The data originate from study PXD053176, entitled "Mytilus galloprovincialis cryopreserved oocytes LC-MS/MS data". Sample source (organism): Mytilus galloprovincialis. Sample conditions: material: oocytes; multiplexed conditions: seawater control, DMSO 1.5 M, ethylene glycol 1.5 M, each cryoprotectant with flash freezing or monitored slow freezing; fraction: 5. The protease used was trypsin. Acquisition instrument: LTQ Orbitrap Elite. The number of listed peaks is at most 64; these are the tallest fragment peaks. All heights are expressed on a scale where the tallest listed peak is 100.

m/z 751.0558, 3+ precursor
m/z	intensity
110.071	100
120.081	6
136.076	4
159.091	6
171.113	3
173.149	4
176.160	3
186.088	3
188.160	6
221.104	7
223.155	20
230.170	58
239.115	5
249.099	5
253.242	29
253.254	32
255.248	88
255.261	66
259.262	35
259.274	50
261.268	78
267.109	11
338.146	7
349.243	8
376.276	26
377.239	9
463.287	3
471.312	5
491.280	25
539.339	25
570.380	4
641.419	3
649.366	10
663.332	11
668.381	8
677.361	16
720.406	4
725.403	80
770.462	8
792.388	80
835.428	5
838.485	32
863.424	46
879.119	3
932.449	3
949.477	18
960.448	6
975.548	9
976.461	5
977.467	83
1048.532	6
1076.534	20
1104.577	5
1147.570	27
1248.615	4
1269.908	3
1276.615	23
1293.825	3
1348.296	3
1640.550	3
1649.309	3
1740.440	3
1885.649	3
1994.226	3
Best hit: (tmt)-FNWDANVAEHIGEYK(tmt) (prob. 99%)
Modifications: a TMT 6/10/11-plex tag on the N-terminus and a TMT 6/10/11-plex tag on K15 | Theoretical neutral mass: 2250.1475 Da | Share of listed intensity explained: 61%
Annotation:
imm. H	110.071
imm. F	120.081
imm. Y	136.076
imm. W	159.091
internal VA	171.113
internal AN	186.088
intact tag	230.170
internal EH-CO	239.115
internal EH-H2O	249.099
internal EH	267.109
internal AEH	338.146
a1	349.243
y1	376.276
b1	377.239
a2	463.287
b2	491.280
y2	539.339
a3	649.366
y3	668.381
b3	677.361
y4	725.403
b4	792.388
a5	835.428
y5	838.485
b5	863.424
a6	949.477
b6-NH3	960.448
y6	975.548
b6	977.467
b7	1076.534
b8	1147.570
a9	1248.615
b9	1276.615